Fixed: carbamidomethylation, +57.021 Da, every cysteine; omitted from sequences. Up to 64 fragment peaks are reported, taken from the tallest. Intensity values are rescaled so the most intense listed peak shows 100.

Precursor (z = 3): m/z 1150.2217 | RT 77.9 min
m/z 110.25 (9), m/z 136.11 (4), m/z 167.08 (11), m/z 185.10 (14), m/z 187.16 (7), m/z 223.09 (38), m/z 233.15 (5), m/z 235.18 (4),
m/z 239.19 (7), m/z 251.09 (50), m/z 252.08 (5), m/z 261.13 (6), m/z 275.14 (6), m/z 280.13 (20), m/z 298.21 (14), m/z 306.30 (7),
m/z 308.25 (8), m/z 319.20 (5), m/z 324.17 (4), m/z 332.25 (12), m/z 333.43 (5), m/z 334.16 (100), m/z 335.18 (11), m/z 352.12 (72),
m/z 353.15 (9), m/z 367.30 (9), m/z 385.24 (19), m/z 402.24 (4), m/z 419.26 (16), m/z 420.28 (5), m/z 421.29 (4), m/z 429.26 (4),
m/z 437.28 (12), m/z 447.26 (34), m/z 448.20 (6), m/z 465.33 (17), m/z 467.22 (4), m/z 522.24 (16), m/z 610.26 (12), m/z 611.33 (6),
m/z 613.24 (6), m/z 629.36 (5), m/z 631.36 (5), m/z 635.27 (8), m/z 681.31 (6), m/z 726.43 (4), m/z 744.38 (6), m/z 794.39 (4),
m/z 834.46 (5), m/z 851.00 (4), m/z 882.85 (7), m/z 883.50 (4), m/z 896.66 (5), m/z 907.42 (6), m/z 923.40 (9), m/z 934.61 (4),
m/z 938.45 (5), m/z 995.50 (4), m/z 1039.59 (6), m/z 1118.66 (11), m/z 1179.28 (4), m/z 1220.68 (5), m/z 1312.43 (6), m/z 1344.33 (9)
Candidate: SYTLPSLPYAYDALEPHFDKQTM(ox)EIHHTK (prob. 90%)
Elemental formula: C157H230N38O48S; Calculated mass: 3447.6445 Da; Share of listed intensity explained: 57%; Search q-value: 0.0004; Measured neutral mass: 3447.643 Da; Stretches of unproven order: S1-Y2, P5-L7, P8-D12, A13-E24, H27-K29
Ions assigned: 110.25 = Imm-H | 136.11 = Imm-Y | 223.09 = a2 | 251.09 = b2 | 324.17 = a3 | 334.16 = b3-18 | 352.12 = b3 | 353.15 = b3 isotope | 385.24 = y3 | 437.28 = a4 | 447.26 = b4-18 | 448.20 = b4-18 isotope | 465.33 = b4 | 522.24 = y4 | 631.36 = b6-18 | 635.27 = y5 | 744.38 = b7-18 | 1039.59 = y17^2+ | 1344.33 = y22^2+

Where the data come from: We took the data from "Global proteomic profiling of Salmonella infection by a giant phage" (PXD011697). The material is from Salmonella phage SPN3US. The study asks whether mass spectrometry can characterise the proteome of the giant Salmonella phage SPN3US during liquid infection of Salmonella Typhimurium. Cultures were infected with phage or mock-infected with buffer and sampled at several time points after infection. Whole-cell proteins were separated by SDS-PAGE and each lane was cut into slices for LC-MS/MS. Experimental condition: material: cells; medium: M9CA medium with glucose. enzyme=trypsin. Analysis was carried out on Orbitrap Fusion Lumos. The fragment scans are low resolution (about ±0.5 m/z).